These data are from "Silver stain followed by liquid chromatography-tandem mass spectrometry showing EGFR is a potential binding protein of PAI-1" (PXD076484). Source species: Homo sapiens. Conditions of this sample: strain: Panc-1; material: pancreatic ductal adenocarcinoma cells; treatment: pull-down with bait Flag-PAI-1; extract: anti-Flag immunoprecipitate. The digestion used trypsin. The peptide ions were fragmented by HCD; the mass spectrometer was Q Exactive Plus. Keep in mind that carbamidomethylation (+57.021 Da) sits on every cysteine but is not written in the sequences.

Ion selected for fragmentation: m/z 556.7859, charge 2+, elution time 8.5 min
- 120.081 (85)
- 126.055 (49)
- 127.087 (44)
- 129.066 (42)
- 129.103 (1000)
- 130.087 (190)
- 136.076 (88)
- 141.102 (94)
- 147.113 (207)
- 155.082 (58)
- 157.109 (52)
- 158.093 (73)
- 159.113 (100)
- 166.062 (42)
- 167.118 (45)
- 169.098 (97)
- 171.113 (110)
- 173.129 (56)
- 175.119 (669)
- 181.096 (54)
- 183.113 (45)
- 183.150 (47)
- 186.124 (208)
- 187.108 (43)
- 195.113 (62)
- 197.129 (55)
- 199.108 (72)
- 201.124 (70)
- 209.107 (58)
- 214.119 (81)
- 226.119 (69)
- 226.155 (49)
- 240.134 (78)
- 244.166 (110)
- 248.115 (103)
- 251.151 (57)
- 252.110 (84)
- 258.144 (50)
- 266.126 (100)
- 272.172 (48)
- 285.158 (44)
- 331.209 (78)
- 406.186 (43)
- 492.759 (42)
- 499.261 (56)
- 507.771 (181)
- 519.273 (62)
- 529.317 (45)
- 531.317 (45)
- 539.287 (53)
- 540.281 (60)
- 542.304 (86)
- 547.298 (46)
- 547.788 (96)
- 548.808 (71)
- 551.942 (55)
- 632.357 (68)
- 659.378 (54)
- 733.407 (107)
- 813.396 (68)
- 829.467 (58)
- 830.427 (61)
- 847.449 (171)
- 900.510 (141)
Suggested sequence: GAHNTIICAR (99%)
PTMs: only the fixed ones | Elemental formula: C45H77N17O14S | Precursor error: +1.4 ppm | Bond coverage: 7 of 9 | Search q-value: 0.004 | Neutral mass: 1111.557 Da
What each peak is: 175.119 -> y1 +R; 406.186 -> y3 +CA; 519.273 -> y4 +I; 632.357 -> y5 +I; 733.407 -> y6 +T; 847.449 -> y7 +N; 492.759 -> y8^2 +H; 129.066 -> b2 +GA; 266.126 -> b3 +H; 157.109 -> y1-H2O; 158.093 -> y1-NH3; 830.427 -> y7-NH3; 248.115 -> b3-H2O